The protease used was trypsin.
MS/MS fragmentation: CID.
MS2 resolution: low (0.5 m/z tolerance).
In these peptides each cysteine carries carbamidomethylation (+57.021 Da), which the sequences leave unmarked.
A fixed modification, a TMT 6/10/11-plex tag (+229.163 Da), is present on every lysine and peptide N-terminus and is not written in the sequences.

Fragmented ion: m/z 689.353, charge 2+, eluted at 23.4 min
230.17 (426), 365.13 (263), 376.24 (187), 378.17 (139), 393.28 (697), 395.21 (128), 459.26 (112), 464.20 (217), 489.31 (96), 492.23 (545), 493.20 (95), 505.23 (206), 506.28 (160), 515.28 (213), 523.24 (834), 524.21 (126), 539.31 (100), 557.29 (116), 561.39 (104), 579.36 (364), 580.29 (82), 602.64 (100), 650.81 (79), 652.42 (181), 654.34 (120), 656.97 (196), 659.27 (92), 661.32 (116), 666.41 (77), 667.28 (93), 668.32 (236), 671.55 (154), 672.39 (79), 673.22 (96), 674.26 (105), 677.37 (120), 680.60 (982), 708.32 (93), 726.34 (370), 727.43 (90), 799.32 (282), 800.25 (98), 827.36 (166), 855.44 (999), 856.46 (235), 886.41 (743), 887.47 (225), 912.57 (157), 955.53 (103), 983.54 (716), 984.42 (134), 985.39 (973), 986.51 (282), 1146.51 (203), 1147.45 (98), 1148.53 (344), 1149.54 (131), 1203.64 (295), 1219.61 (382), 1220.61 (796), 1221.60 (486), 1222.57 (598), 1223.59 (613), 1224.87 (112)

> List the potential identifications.
YVSFEQYGR
Probability: 0.99
Other contenders: nothing close

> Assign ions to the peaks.
y3-NH3+	378.17
b1+	393.28
y3+	395.21
b2+	492.23
b2+ M+1	493.20
y4+	523.24
y4+ M+1	524.21
b3-H2O+	561.39
b3+	579.36
b3+ M+1	580.29
y5+	652.42
prec-H2O++	680.60
b4-H2O+	708.32
b4+	726.34
b4+ M+1	727.43
y6+	799.32
y6+ M+1	800.25
b5+	855.44
b5+ M+1	856.46
y7+	886.41
y7+ M+1	887.47
a6+	955.53
b6+	983.54
b6+ M+1	984.42
y8+	985.39
y8+ M+1	986.51
b7+	1146.51
b7+ M+1	1147.45
b8+	1203.64

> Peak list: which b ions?
b1, b2, b3, b4, b5, b6, b7 and b8.

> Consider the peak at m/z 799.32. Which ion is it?
The peak at m/z 799.32 is assigned to y6+, which represents the last 6 residues (FEQYGR), charge 1+.

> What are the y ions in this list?
y3, y4, y5, y6, y7 and y8.

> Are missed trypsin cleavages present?
The peptide contains none.